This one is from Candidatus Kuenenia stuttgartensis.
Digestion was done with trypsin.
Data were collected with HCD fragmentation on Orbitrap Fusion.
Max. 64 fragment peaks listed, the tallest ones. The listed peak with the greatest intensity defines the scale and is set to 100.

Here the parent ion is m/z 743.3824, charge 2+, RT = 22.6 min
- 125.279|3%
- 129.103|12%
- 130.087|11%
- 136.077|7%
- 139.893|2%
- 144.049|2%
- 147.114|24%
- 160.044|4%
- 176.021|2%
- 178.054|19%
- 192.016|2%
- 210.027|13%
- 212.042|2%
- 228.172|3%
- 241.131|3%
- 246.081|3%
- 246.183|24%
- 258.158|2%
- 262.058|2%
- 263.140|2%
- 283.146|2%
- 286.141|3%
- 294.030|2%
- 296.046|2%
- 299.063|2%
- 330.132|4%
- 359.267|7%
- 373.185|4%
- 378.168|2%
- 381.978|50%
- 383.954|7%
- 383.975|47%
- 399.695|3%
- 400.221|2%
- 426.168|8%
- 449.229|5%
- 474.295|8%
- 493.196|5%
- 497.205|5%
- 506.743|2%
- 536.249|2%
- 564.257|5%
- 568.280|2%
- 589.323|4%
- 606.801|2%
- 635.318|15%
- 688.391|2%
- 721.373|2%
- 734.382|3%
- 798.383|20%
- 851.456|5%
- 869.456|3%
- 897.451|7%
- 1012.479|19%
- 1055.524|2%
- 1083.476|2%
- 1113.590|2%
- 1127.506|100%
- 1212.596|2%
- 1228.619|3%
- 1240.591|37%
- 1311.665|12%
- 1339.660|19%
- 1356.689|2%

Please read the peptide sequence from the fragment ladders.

The precursor m/z of 743.3824 at charge 2+ translates to a neutral mass of 1484.750 Da.

y ladder from the C-terminus, baseline water + proton = 19.018:
y1 147.114: +128.096 = K
y2 246.183: +99.069 = V
y3 359.267: +113.084 = L/I
y4 474.295: +115.028 = D
y5 589.323: +115.028 = D
y6 688.391: +99.068 = V
y7 851.456: +163.065 = Y
y9 1113.590: +262.134 = tentatively V + Y, order unknown
y10 1228.619: +115.029 = D
The gap from the last y ion to the whole peptide (MH+) is 257.14, which corresponds to tentatively E + K, or R + T, order unknown

The b ladder begins at 1.007 (a proton) and is read from the N-terminus:
b2 258.158: +257.151 = tentatively E + K, or R + T, order unknown
b3 373.185: +115.027 = D
b4 536.249: +163.064 = Y
b5 635.318: +99.069 = V
b6 798.383: +163.065 = Y
b7 897.451: +99.068 = V
b8 1012.479: +115.028 = D
b9 1127.506: +115.027 = D
b10 1240.591: +113.085 = L/I
b11 1339.660: +99.069 = V
Spacing between the final b ion and MH+ minus water: 128.09 = K

Reading, N- to C-terminus: {257.151}DYVYVDDLVK (unresolved stretches are given as masses). Any L could be I.

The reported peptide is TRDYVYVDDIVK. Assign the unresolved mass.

257.151 Da is TR, whose residues add up to 257.149.
The peptide's calculated mass is 1484.751 Da.

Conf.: very strong
Ion assignments:
  129.103 y1-H2O
  130.087 y1-NH3
  136.077 Y immonium
  147.114 y1
  228.172 y2-H2O
  241.131 b2-NH3
  246.183 y2
  258.158 b2
  263.140 internal YV
  330.132 internal VDD
  359.267 y3
  373.185 b3
  378.168 internal DYV
  399.695 b6²⁺
  449.229 b7²⁺
  474.295 y4
  493.196 internal YVDD
  506.743 b8²⁺
  536.249 b4
  564.257 b9²⁺
  589.323 y5
  635.318 b5
  688.391 y6
  734.382 parent-H2O²⁺
  798.383 b6
  851.456 y7
  869.456 a7
  897.451 b7
  1012.479 b8
  1113.590 y9
  1127.506 b9
  1212.596 a10
  1228.619 y10
  1240.591 b10
  1311.665 a11
  1339.660 b11